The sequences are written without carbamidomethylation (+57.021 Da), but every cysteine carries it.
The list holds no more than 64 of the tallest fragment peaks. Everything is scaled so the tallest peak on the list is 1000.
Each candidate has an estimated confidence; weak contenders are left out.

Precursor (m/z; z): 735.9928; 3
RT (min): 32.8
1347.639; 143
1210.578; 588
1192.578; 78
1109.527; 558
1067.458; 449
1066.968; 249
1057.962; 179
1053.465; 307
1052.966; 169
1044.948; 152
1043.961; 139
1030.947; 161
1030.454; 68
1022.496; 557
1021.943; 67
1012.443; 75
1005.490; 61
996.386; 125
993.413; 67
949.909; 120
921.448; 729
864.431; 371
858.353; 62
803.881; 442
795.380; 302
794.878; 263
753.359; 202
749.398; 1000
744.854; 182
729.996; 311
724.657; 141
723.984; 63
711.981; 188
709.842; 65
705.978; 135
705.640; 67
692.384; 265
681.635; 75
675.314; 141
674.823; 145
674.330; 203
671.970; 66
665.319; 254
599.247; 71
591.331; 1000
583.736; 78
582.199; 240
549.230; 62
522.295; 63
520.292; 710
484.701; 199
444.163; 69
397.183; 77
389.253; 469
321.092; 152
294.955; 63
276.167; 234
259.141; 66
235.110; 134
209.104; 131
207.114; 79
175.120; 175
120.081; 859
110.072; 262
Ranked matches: {"(+42.01)-YFSCTSAHTSTGDGTAMITR": "almost certain, 99%"}
Modified residues: acetylation on the N-terminus
Theoretical neutral mass: 2204.9467 Da
Bond coverage: 16 of 19
Observed mass: 2204.957 Da
Stretches of unproven order: Y1-C4
Assigned peaks: 175.120 = y1; 276.167 = y2; 389.253 = y3; 520.292 = y4; 591.331 = y5; 692.384 = y6; 749.398 = y7; 864.431 = y8; 921.448 = y9; 1022.496 = y10; 1109.527 = y11; 1210.578 = y12; 1347.639 = y13; 674.330 = y13++; 709.842 = y14++; 753.359 = y15++; 803.881 = y16++; 996.386 = b8; 549.230 = b9++; 259.141 = y2-NH3; 1192.578 = y12-H2O; 665.319 = y13-H2O++; 744.854 = y15-NH3++; 794.878 = y16-H2O++; 582.199 = b4-H2O; 583.736 = b10-H2O++; 729.996 = precursor-H2O+++; 207.114 = internal FS-CO; 209.104 = internal AH; 235.110 = internal FS; 397.183 = internal TSAH; 110.072 = immonium H; 120.081 = immonium F; 795.380 = y16-H2O++ iso1

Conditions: The sample analysed here came from Homo sapiens. How were the ions fragmented? By HCD.